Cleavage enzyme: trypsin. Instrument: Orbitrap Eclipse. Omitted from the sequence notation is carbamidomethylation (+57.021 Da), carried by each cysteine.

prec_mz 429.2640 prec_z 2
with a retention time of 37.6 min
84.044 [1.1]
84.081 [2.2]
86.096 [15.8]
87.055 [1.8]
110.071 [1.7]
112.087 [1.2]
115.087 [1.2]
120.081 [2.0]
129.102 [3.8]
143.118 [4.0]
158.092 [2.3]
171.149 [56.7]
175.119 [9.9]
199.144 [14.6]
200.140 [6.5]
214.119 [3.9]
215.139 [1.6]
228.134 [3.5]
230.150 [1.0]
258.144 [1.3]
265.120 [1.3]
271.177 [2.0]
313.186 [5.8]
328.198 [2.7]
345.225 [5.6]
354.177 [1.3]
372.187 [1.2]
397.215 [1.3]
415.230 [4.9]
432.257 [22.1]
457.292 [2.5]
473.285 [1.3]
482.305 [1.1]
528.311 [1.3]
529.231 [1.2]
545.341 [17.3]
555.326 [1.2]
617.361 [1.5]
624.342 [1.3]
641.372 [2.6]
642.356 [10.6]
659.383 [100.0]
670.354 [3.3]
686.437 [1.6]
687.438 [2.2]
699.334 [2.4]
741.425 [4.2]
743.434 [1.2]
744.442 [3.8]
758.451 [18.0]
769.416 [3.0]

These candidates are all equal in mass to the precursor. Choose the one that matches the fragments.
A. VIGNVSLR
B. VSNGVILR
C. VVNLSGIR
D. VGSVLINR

Selected: C, VVNLSGIR.

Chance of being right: 0.99
Labelled peaks:
659.38 y6
171.15 a2
432.26 y4
758.45 y7
545.34 y5
86.10 Imm-L/I
199.14 b2
642.36 y6-NH3
175.12 y1
200.14 NL-CO internal
313.19 b3
345.23 y3
415.23 y4-NH3
741.43 y7-NH3
214.12 VN internal
228.13 NL internal
328.20 y3-NH3
641.37 y6-H2O
158.09 y1-NH3
271.18 y2-NH3
87.06 Imm-N
528.31 y5-NH3
258.14 LSG internal
372.19 NLSG internal
112.09 Imm-R-NH3